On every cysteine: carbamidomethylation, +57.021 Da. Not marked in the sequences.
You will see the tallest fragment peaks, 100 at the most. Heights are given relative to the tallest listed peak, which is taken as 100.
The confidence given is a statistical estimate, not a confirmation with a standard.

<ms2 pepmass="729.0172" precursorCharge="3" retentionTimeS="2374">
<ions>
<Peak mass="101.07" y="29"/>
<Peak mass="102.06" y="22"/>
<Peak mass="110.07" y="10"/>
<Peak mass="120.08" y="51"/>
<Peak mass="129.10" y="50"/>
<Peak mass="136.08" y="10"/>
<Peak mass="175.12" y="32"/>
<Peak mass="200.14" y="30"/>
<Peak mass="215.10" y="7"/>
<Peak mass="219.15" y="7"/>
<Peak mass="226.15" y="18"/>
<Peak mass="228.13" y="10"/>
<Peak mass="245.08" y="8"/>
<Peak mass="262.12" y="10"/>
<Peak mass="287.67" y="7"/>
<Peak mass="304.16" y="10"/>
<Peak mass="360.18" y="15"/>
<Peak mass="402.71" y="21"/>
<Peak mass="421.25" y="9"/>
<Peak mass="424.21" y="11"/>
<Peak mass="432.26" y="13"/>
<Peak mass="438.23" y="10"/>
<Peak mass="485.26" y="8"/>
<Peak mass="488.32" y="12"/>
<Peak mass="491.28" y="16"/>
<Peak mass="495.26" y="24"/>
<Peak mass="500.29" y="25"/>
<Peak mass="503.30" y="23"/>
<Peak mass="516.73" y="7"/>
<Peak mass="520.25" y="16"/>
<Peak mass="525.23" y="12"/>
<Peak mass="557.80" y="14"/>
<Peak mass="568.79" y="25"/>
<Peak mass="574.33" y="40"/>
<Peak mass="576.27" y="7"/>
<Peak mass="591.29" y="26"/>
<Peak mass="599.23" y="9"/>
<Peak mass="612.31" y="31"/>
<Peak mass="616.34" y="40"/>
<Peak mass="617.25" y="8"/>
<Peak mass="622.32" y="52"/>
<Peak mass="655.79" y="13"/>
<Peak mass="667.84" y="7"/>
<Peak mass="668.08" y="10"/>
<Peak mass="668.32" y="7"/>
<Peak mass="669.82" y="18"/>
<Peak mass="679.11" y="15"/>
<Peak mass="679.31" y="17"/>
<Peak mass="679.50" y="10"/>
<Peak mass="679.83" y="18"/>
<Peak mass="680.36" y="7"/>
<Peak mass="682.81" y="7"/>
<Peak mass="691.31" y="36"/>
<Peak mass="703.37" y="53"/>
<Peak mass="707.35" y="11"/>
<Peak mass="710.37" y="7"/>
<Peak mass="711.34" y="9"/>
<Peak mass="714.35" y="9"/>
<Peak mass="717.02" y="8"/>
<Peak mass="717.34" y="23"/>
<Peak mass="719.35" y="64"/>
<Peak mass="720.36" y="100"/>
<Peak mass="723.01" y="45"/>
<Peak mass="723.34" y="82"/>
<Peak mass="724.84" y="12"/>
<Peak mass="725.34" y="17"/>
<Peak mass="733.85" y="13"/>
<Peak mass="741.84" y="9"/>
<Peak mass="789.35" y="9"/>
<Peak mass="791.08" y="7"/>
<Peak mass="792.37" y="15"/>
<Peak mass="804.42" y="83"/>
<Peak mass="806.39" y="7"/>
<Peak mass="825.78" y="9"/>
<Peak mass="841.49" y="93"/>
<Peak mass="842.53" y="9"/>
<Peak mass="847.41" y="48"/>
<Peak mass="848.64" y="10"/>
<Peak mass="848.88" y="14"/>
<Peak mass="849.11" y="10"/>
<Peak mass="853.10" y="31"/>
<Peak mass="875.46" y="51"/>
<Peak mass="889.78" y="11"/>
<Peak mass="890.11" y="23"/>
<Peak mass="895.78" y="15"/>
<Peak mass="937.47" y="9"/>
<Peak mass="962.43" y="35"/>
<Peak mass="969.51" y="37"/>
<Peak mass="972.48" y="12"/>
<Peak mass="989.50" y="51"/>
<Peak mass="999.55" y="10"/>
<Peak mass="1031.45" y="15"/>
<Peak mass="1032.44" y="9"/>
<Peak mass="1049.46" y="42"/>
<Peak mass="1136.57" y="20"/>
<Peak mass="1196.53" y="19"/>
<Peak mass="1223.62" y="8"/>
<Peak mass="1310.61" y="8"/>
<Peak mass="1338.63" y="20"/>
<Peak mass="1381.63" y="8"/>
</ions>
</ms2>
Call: YRAEAQQN[Deamidated]SFNATEAAKER (0.99)
Mods: deamidation on N8; Chemical formula: C91H141N29O34; Measured neutral mass: 2184.030 Da
Peak labels: 804.42 [y7] | 723.34 [prec-17^3+] | 719.35 [b6] | 703.37 [y6] | 875.46 [y8] | 120.08 [imm. F] | 989.50 [y9] | 847.41 [b7] | 723.01 [prec-18^3+] | 1049.46 [b9] | 574.33 [y5] | 691.31 [b12^2+] | 962.43 [b8] | 175.12 [y1] | 612.31 [y11^2+] | 200.14 [int(AK)] | 101.07 [imm. Q] | 591.29 [b5] | 568.79 [y10^2+] | 495.26 [y9^2+] | 503.30 [y4] | 102.06 [imm. E] | 402.71 [y7^2+] | 1136.57 [y10] | 1338.63 [y12] | 1196.53 [b10] | 669.82 [y12^2+] | 725.34 [y13-17^2+] | 520.25 [b4] | 360.18 [b6^2+] | 1031.45 [b9-18] | 733.85 [y13^2+] | 655.79 [b11^2+] | 432.26 [y3] | 724.84 [y13-18^2+] | 525.23 [b9^2+] | 972.48 [y9-17] | 424.21 [b7^2+] | 304.16 [y2] | 262.12 [int(FN)] | 136.08 [imm. Y] | 438.23 [y8^2+] | 741.84 [b13^2+] | 1032.44 [b9-17] | 287.67 [y5^2+]

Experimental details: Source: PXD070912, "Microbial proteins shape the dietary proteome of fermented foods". Sample conditions: material: tempeh; extract: SDS lysate, S-Trap tryptic peptides. Digestion: trypsin. Fragmentation was carried out by HCD, with Orbitrap Exploris 480 as the instrument.